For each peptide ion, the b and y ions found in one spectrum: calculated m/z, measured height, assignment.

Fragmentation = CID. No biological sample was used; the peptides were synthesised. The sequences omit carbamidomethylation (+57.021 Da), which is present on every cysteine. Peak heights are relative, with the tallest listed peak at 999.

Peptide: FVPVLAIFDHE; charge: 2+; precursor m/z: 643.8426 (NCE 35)
- 247.144(60) "b2"
- 400.146(30) "y3"
- 443.265(10) "b4"
- 520.774(999) "y9^2"
- 547.215(60) "y4"
- 556.349(70) "b5"
- 570.308(140) "y10^2"
- 627.386(90) "b6"
- 660.299(30) "y5"
- 731.336(40) "y6"
- 740.471(50) "b7"
- 844.420(30) "y7"
- 887.539(20) "b8"
- 1040.541(340) "y9"
- 1139.609(40) "y10"

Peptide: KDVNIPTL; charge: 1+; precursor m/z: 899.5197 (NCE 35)
- 330.202(50) "y3"
- 343.198(40) "b3"
- 443.286(10) "y4"
- 457.241(20) "b4"
- 570.325(999) "b5"
- 667.377(40) "b6"
- 768.425(90) "b7"

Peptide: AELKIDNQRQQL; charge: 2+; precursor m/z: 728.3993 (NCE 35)
- 260.160(10) "y2"
- 314.171(100) "b3"
- 442.266(80) "b4"
- 507.770(20) "y8^2"
- 534.793(20) "b9^2"
- 544.320(170) "y4"
- 555.350(250) "b5"
- 571.817(290) "y9^2"
- 598.823(110) "b10^2"
- 628.359(999) "y10^2"
- 662.852(300) "b11^2"
- 670.377(280) "b6"
- 672.379(160) "y5"
- 692.881(30) "y11^2"
- 784.420(40) "b7"
- 786.422(410) "y6"
- 901.449(649) "y7"
- 912.479(30) "b8"
- 1014.533(639) "y8"
- 1068.580(70) "b9"
- 1142.628(80) "y9"
- 1196.638(40) "b10"

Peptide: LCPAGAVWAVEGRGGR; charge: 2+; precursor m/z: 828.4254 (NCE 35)
- 274.122(30) "b2"
- 289.162(30) "y3"
- 442.212(50) "b4"
- 494.260(40) "y9^2"
- 499.233(10) "b5"
- 502.284(210) "y5"
- 543.794(20) "y10^2"
- 570.270(50) "b6"
- 579.312(40) "y11^2"
- 607.823(70) "y12^2"
- 631.327(40) "y6"
- 643.342(40) "y13^2"
- 669.339(60) "b7"
- 691.868(999) "y14^2"
- 712.859(20) "b14^2"
- 730.395(60) "y7"
- 741.370(50) "b15^2"
- 771.883(180) "y15^2"
- 801.433(140) "y8"
- 855.418(30) "b8"
- 926.455(30) "b9"
- 987.512(100) "y9"
- 1025.524(20) "b10"
- 1086.580(30) "y10"
- 1154.566(80) "b11"
- 1157.617(20) "y11"
- 1214.639(40) "y12"
- 1367.689(70) "b13"
- 1382.729(100) "y14"
- 1481.732(50) "b15"

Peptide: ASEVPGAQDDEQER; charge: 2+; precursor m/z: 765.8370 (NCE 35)
- 288.119(60) "b3"
- 387.187(130) "b4"
- 561.263(20) "y4"
- 572.747(999) "y10^2"
- 612.299(40) "b7"
- 622.281(130) "y11^2"
- 676.290(60) "y5"
- 686.802(20) "y12^2"
- 730.318(10) "y13^2"
- 740.357(30) "b8"
- 791.317(40) "y6"
- 919.375(60) "y7"
- 970.411(10) "b10"
- 990.412(10) "y8"
- 1047.434(40) "y9"
- 1144.487(849) "y10"
- 1243.555(10) "y11"

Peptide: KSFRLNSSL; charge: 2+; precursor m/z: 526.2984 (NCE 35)
- 216.134(20) "b2"
- 219.134(70) "y2"
- 306.166(30) "y3"
- 363.203(10) "b3"
- 373.719(30) "b6^2"
- 417.235(170) "b7^2"
- 420.209(50) "y4"
- 460.751(759) "b8^2"
- 519.304(30) "b4"
- 533.293(20) "y5"
- 632.388(90) "b5"
- 689.394(80) "y6"
- 746.431(160) "b6"
- 833.463(70) "b7"
- 836.462(380) "y7"
- 920.495(50) "b8"
- 923.495(999) "y8"

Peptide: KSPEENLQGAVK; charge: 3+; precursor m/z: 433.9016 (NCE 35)
- 147.113(120) "y1"
- 216.134(70) "b2"
- 221.618(20) "b4^2"
- 246.181(90) "y2"
- 251.653(90) "y5^2"
- 286.140(80) "b5^2"
- 308.195(160) "y6^2"
- 313.187(20) "b3"
- 317.218(40) "y3"
- 343.161(170) "b6^2"
- 365.216(160) "y7^2"
- 374.240(909) "y4"
- 399.703(779) "b7^2"
- 442.230(110) "b4"
- 463.733(290) "b8^2"
- 492.243(40) "b9^2"
- 494.259(30) "y9^2"
- 502.298(999) "y5"
- 527.762(100) "b10^2"
- 542.785(70) "y10^2"
- 571.272(160) "b5"
- 577.296(370) "b11^2"
- 586.301(30) "y11^2"
- 615.382(170) "y6"
- 685.315(360) "b6"
- 729.425(70) "y7"
- 798.399(90) "b7"
- 926.458(10) "b8"

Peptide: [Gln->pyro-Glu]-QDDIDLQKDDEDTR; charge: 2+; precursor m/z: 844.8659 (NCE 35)
- 276.167(729) "y2"
- 342.093(60) "b3"
- 391.194(70) "y3"
- 439.696(40) "y7^2"
- 455.177(230) "b4"
- 470.225(20) "b8^2"
- 503.725(50) "y8^2"
- 520.236(240) "y4"
- 560.267(450) "y9^2"
- 570.204(519) "b5"
- 585.251(40) "b10^2"
- 617.781(250) "y10^2"
- 635.263(360) "y5"
- 674.323(370) "y11^2"
- 683.288(90) "b6"
- 731.836(230) "y12^2"
- 750.290(609) "y6"
- 757.810(20) "b13^2"
- 811.347(50) "b7"
- 878.385(759) "y7"
- 1006.444(340) "y8"
- 1054.469(220) "b9"
- 1119.528(180) "y9"
- 1169.496(250) "b10"
- 1234.555(130) "y10"
- 1298.538(40) "b11"
- 1413.565(999) "b12"

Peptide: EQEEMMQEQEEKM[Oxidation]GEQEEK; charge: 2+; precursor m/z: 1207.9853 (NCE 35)
- 387.151(200) "b3"
- 516.194(300) "b4"
- 533.257(300) "y4"
- 647.234(100) "b5"
- 662.299(200) "y5"
- 719.321(899) "y6"
- 778.275(100) "b6"
- 819.352(100) "y13^2"
- 848.829(200) "b13^2"
- 866.356(599) "y7"
- 884.872(300) "y14^2"
- 906.333(300) "b7"
- 941.861(200) "b15^2"
- 950.392(999) "y15^2"
- 994.451(899) "y8"
- 1005.890(100) "b16^2"
- 1014.913(500) "y16^2"
- 1035.376(300) "b8"
- 1070.411(699) "b17^2"
- 1079.435(400) "y17^2"
- 1123.494(599) "y9"
- 1134.932(300) "b18^2"
- 1143.464(400) "y18^2"
- 1163.434(200) "b9"
- 1252.536(500) "y10"
- 1292.477(300) "b10"
- 1380.595(400) "y11"
- 1421.520(300) "b11"
- 1509.637(500) "y12"
- 1549.615(200) "b12"
- 1768.736(400) "y14"
- 1882.714(200) "b15"

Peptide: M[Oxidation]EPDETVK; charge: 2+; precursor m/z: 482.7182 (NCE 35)
- 147.113(30) "y1"
- 277.085(230) "b2"
- 344.679(140) "y6^2"
- 347.229(20) "y3"
- 374.138(10) "b3"
- 476.271(70) "y4"
- 591.298(30) "y5"
- 618.208(30) "b5"
- 688.351(999) "y6"
- 719.255(10) "b6"
- 817.394(50) "y7"
- 818.324(60) "b7"

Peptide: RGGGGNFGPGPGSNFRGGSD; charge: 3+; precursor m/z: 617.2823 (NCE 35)
- 221.077(26) "y2"
- 319.648(13) "y6^2"
- 323.656(52) "b7^2"
- 328.173(13) "b4"
- 335.120(39) "y4"
- 352.167(117) "b8^2"
- 376.670(13) "y7^2"
- 385.194(39) "b5"
- 400.694(91) "b9^2"
- 420.186(285) "y8^2"
- 429.204(259) "b10^2"
- 448.696(52) "y9^2"
- 477.731(52) "b11^2"
- 491.221(78) "y5"
- 497.223(753) "y10^2"
- 499.237(195) "b6"
- 506.241(117) "b12^2"
- 525.734(130) "y11^2"
- 549.757(649) "b13^2"
- 574.260(999) "y12^2"
- 602.771(208) "y13^2"
- 606.779(91) "b14^2"
- 638.289(143) "y6"
- 646.306(195) "b7"
- 676.305(117) "y14^2"
- 680.313(143) "b15^2"
- 703.327(739) "b8"
- 733.326(52) "y15^2"
- 752.332(156) "y7"
- 758.364(376) "b16^2"
- 761.837(39) "y16^2"
- 786.874(65) "b17^2"
- 790.348(39) "y17^2"
- 800.380(65) "b9"
- 815.385(234) "b18^2"
- 818.859(65) "y18^2"
- 839.364(143) "y8"
- 847.369(52) "y19^2"
- 857.401(389) "b10"
- 858.901(389) "b19^2"
- 896.386(52) "y9"
- 954.454(13) "b11"
- 993.438(415) "y10"
- 1050.460(65) "y11"
- 1147.513(91) "y12"